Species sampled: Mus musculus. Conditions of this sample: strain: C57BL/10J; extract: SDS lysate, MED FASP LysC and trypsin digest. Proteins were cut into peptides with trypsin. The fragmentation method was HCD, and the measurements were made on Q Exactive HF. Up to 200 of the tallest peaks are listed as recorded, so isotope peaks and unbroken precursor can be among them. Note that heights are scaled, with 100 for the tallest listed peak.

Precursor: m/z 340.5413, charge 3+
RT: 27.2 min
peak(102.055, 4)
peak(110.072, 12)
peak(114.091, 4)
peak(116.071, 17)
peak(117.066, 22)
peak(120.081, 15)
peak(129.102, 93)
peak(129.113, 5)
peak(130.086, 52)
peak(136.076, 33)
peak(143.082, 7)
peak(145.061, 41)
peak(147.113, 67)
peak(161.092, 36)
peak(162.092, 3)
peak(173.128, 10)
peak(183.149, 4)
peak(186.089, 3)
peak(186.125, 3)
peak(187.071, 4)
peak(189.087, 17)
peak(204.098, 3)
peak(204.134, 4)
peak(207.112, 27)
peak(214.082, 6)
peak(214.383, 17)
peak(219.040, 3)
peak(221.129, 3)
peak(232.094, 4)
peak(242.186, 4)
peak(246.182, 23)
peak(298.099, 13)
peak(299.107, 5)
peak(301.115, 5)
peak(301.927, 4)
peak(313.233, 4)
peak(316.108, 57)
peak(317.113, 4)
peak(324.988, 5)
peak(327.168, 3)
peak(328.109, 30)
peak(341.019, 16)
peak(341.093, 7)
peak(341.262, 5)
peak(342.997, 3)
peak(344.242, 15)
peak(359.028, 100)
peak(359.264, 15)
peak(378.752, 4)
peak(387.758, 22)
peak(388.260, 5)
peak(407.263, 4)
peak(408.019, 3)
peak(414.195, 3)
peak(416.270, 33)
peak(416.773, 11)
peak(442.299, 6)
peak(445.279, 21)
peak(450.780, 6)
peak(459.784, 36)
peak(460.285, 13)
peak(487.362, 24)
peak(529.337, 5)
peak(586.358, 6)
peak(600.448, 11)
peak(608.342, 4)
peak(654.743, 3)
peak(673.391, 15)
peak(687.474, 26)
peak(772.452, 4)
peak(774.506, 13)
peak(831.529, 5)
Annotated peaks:
m/z 129.102: y1-18
m/z 147.113: y1
m/z 130.086: y1-17
m/z 161.092: a2
m/z 459.784: y9^2
m/z 416.270: y8^2
m/z 687.474: y6
m/z 487.362: y4
m/z 246.182: y2
m/z 387.758: y7^2
m/z 189.087: b2
m/z 344.242: y6^2
m/z 359.264: y3
m/z 774.506: y7
m/z 460.285: y9^2 iso1
m/z 416.773: y8^2 iso1
m/z 600.448: y5
m/z 450.780: y9-18^2
m/z 214.082: int. SGS-18
m/z 388.260: y7^2 iso1
m/z 831.529: y8
m/z 407.263: y8-18^2
m/z 378.752: y7-18^2
m/z 232.094: int. SGS
Peptide candidates: {"TSGSSIKIVK": "very high, 99%"}
Modified residues: none | Mass error: -0.2 ppm | Matched intensity: 48% | Bonds covered: 9 of 9 | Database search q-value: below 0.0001 | Protein's organism: Mus musculus | Precursor neutral mass: 1018.602 Da